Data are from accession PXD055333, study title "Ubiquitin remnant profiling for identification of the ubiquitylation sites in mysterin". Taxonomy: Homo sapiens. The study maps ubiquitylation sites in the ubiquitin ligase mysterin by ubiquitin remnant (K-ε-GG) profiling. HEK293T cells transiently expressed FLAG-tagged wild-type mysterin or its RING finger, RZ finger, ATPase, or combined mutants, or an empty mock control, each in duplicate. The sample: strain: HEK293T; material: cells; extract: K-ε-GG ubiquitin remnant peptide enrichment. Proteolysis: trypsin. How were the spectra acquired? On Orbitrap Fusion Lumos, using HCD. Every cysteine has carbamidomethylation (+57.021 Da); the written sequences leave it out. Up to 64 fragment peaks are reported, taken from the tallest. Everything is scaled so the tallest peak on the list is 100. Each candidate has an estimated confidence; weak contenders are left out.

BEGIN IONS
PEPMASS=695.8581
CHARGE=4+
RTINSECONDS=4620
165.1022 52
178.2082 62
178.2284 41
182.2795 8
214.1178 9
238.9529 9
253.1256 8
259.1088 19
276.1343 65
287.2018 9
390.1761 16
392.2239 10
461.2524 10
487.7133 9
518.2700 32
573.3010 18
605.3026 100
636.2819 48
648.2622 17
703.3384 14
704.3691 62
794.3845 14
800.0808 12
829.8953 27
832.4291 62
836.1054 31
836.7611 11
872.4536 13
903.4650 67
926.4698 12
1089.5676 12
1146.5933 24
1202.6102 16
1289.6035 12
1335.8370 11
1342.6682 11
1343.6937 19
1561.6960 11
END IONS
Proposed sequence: FQNVADLHLYLYSAK[+114.0429]AQVSGQSAR - 90%
Chemical formula: C123H190N36O38
Monoisotopic mass: 2779.4042 Da
Explained intensity: 49%
Cleavages seen: 10 of 23
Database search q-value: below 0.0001
Species: Homo sapiens
Observed mass: 2779.403 Da
Assigned peaks: 461.25: y4, 518.27: y5, 605.30: y6, 704.37: y7, 832.43: y8, 903.47: y9, 573.30: y10++, 1146.59: y20++, 276.13: b2, 390.18: b3, 259.11: b2-NH3, 214.12: int(NV)